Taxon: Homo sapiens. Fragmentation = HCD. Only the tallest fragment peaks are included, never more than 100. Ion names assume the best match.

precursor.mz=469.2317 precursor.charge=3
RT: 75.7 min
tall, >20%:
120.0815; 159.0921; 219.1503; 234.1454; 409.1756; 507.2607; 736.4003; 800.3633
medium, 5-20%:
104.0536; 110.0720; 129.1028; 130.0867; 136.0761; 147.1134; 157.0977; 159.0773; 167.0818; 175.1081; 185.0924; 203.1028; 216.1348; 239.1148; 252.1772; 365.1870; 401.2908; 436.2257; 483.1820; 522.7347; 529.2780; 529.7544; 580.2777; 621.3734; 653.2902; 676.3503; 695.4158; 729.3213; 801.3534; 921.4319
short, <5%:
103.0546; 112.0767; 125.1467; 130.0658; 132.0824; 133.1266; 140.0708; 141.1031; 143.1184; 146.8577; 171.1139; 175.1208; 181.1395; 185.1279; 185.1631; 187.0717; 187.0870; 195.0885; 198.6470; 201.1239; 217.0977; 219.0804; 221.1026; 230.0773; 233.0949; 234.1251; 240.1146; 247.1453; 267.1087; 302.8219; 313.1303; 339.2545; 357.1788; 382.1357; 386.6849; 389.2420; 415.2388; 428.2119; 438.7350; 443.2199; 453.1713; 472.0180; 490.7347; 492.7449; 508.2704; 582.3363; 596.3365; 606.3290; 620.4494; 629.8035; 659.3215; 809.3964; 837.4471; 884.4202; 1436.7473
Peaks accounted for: 147.1134 = y1 | 234.1454 = y2 | 365.1870 = y3 | 436.2257 = y4 | 507.2607 = y5 | 606.3290 = y6 | 921.4319 = y9 | 529.7544 = y10^2+ | 580.2777 = y11^2+ | 629.8035 = y12^2+ | 247.1453 = b2 | 729.3213 = b6 | 800.3633 = b7 | 129.1028 = y1-H2O | 130.0867 = y1-NH3 | 216.1348 = y2-H2O | 234.1251 = b4-H2O^2+ | 219.1503 = a2 | 143.1184 = int AV-CO | 159.0773 = int DA-CO | 171.1139 = int AV | 187.0717 = int DA | 201.1239 = int VT | 219.0804 = int MS | 221.1026 = int TH-H2O | 239.1148 = int TH | 267.1087 = int HE | 357.1788 = int DAVA | 382.1357 = int HED | 453.1713 = int HEDA | 483.1820 = int THED | 104.0536 = imm M | 110.0720 = imm H | 120.0815 = imm F
First choice: FVTHEDAVAAMSK, 99%
Calculated monoisotopic mass: 1404.6708 Da
Protein: Heterogeneous nuclear ribonucleoprotein H3 (HNRNPH3, P31942)
Species: Homo sapiens
Observed mass: 1404.673 Da
Order not shown by the fragments: E5-D6